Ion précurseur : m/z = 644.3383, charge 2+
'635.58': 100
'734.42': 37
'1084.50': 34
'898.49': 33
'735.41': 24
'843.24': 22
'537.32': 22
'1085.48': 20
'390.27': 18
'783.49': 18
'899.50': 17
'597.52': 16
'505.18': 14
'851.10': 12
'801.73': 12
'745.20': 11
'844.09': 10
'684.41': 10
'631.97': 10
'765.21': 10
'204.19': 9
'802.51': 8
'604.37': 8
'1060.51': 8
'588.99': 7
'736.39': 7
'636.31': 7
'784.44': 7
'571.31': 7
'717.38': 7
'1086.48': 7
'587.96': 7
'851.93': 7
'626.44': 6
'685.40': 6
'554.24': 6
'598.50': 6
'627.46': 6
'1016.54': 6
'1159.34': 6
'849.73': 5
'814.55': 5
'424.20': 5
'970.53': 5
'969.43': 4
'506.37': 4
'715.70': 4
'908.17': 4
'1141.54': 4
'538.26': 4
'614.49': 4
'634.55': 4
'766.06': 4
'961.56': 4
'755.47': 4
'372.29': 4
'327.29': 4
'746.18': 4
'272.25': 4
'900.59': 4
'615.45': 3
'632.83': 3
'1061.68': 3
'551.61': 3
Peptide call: RDWLLVDADGK (0.99)
Modifications: none
Chemical formula: C57H90N16O18
Theoretical neutral mass: 1286.6619 Da
Precursor mass error: +0.1 ppm
Backbone bonds with an ion: 8 of 10
Measured neutral mass: 1286.662 Da
Stretches of unproven order: R1-D2, W3-L4
Ions assigned: {"204.19": "y2", "272.25": "b2", "372.29": "y4-H2O", "390.27": "y4", "505.18": "y5", "506.37": "y5 iso1", "554.24": "b4-NH3", "571.31": "b4", "604.37": "y6", "635.58": "precursor-H2O++", "684.41": "b5", "717.38": "y7", "755.47": "a6", "783.49": "b6", "784.44": "b6 iso1", "898.49": "b7", "899.50": "b7 iso1", "969.43": "b8", "1016.54": "y9", "1084.50": "b9", "1085.48": "b9 iso1", "1141.54": "b10"}

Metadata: Species listed for the study: Bathymodiolus thermophilus and Bathymodiolus azoricus. Recorded for this sample: material: gill tissue. Protease for the digest: trypsin. Fragments were measured at unit resolution, so match them within 0.5 m/z.